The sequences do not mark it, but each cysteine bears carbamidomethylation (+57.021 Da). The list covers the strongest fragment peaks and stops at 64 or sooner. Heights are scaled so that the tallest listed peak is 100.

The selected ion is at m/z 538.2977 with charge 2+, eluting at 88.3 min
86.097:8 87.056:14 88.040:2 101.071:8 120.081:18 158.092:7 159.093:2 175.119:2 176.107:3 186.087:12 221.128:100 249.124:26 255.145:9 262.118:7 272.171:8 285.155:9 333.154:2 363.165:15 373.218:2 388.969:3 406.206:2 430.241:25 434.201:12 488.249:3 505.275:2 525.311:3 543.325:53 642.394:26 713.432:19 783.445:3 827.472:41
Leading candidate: TFNAVIGTPR (0.99)
Mods: none; Formula: C48H78N14O14; Mass error: -1.3 ppm; Share of listed intensity explained: 94%; Backbone bonds with an ion: 8 of 9; Observed mass: 1074.581 Da; Stretches of unproven order: T1-F2
Peak assignments:
- 175.119: y1
- 272.171: y2
- 373.218: y3
- 430.241: y4
- 543.325: y5
- 642.394: y6
- 713.432: y7
- 827.472: y8
- 249.124: b2
- 363.165: b3
- 434.201: b4
- 158.092: y1-NH3
- 255.145: y2-NH3
- 525.311: y5-H2O
- 221.128: a2
- 406.206: a4
- 186.087: internal-NA
- 262.118: internal-FN
- 285.155: internal-NAV
- 333.154: internal-FNA
- 86.097: L/I immonium
- 87.056: N immonium
- 120.081: F immonium

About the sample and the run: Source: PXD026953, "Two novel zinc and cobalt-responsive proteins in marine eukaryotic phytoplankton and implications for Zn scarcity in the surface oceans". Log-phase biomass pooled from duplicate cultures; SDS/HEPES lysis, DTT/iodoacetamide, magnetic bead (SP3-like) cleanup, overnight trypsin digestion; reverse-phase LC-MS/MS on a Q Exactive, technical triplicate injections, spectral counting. Recorded for this sample: organism: Thalassiosira pseudonana; strain: CCMP1335; material: whole cells; treatment: zinc added (no cobalt); time: log phase; medium: EDTA-buffered trace metal seawater medium. Cleaved with trypsin. Instrument | Q Exactive.